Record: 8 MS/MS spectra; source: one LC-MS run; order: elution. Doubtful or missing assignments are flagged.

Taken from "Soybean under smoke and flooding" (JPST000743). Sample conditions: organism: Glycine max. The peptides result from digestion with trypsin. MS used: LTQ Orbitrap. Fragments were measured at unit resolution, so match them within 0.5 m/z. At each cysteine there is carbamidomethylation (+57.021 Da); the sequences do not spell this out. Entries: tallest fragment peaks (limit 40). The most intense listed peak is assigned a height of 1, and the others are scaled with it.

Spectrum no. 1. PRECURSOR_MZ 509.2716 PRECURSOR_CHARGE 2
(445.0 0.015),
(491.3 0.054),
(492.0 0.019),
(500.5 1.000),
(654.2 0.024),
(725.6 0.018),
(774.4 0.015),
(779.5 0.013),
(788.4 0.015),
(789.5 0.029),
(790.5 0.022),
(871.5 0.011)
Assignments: 871.5 b8 | 500.5 parent-H2O(2+)
Candidate peptides: {"YEAHSVALK": 0.60, "other": 0.40}

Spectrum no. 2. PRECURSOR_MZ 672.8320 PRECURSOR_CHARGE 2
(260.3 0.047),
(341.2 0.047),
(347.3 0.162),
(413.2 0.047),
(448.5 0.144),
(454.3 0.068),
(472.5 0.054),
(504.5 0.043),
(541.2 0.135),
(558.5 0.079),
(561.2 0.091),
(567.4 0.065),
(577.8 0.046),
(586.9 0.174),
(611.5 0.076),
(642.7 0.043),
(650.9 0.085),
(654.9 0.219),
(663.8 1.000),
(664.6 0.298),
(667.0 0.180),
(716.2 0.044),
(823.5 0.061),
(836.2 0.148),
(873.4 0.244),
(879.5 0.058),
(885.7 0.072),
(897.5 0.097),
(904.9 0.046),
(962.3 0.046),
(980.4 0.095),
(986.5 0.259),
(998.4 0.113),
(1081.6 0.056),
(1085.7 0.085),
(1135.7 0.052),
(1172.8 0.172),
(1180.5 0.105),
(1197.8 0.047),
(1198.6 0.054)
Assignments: no ion series assigned
Candidate peptides: no peptide assigned

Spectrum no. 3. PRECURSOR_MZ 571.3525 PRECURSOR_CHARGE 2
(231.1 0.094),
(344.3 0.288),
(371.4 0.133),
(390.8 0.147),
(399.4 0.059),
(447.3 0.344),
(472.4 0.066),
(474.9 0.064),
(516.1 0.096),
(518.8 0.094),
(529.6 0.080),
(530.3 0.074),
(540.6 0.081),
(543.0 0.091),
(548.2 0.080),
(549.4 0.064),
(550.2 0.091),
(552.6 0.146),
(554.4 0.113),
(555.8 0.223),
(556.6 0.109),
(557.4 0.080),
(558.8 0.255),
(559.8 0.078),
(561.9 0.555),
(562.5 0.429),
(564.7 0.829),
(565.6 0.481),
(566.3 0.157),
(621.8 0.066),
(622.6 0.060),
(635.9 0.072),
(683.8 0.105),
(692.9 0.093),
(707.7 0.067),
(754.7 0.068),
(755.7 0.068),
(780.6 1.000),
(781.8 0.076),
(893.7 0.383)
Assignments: 472.4 y4 | 683.8 y6 +PN | 780.6 y7 +P | 390.8 y7(2+) | 893.7 y8 +L | 447.3 y8(2+) | 344.3 b3-H2O | 755.7 a7 | 561.9 parent-H2O(2+)
Candidate peptides: {"FTLPPNLVLK": 0.99}
Monoisotopic mass: 1140.6907 Da; Intensity explained: 40%

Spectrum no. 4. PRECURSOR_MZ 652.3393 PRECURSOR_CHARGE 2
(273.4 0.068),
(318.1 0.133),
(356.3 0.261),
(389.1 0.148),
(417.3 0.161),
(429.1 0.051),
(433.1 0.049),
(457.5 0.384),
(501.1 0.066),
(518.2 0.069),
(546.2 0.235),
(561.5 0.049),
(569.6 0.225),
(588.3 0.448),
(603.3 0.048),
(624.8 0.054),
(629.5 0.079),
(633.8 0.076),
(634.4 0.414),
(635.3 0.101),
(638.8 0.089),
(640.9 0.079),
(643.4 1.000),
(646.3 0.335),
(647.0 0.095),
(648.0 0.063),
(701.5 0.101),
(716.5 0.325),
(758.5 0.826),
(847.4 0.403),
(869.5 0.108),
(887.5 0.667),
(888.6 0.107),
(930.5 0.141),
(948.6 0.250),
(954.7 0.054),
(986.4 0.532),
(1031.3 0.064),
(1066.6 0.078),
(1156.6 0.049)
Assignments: no ion series assigned
Candidate peptides: none found

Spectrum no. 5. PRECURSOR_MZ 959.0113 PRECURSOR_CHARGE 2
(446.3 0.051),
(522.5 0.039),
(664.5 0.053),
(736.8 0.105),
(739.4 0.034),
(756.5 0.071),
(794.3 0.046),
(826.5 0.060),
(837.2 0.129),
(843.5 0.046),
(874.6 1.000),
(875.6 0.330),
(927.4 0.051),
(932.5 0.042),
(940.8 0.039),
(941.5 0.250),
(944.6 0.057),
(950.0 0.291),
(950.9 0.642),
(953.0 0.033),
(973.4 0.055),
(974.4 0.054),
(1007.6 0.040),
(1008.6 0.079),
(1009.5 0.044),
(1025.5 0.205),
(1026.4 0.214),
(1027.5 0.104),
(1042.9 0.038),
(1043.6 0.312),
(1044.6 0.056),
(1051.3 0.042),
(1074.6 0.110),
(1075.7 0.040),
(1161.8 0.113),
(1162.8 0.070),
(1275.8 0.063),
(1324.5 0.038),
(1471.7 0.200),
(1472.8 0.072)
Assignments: no ion series assigned
Candidate peptides: not identified

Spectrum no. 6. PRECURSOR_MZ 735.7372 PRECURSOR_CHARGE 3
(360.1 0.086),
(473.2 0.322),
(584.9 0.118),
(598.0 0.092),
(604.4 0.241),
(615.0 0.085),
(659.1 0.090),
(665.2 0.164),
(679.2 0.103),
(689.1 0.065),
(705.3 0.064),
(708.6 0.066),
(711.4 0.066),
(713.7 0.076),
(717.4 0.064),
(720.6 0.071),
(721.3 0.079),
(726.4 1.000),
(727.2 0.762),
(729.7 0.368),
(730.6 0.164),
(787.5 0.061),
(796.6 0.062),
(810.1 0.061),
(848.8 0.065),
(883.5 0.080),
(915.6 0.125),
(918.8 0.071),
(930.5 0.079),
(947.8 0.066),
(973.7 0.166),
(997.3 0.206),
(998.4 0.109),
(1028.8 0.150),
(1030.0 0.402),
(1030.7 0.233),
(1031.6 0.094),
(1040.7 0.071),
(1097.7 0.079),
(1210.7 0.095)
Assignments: 360.1 y6(2+) | 604.4 y10(2+) | 598.0 b11(2+) | 679.2 b12(2+) +Y | 787.5 b14(2+) +ES | 973.7 b17(2+) +LQM | 1030.0 b18(2+) +L | 729.7 parent-H2O(3+)
Candidate peptides: {"VSLLLYHATPVYESLQMLK": 0.90}
Monoisotopic mass: 2204.1915 Da; Intensity explained: 24%

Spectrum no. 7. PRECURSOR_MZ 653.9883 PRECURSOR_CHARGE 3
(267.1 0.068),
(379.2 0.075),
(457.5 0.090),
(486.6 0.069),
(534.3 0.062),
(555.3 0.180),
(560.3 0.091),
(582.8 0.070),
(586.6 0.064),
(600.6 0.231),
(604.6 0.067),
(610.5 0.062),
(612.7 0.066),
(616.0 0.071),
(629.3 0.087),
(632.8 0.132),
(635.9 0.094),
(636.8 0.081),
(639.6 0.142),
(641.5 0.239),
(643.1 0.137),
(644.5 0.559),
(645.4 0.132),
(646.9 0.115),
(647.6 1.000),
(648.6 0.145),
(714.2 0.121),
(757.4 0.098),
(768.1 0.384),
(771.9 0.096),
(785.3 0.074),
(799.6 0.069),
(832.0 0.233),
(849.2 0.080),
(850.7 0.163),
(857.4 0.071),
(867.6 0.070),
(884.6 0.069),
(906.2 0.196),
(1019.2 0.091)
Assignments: no ion series assigned
Candidate peptides: no reliable match

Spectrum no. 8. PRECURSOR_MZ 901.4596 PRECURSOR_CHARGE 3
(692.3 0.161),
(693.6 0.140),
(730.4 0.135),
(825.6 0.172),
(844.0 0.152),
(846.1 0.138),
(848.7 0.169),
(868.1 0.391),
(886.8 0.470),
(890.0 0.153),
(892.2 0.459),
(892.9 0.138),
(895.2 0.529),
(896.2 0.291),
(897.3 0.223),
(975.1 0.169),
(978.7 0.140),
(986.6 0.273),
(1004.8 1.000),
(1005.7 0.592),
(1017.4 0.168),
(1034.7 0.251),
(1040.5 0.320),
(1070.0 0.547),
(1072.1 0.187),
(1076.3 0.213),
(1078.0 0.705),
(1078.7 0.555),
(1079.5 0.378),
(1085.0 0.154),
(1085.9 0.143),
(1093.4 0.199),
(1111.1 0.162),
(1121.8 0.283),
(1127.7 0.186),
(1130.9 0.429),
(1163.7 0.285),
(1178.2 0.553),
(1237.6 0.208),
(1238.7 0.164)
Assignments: no ion series assigned
Candidate peptides: no peptide assigned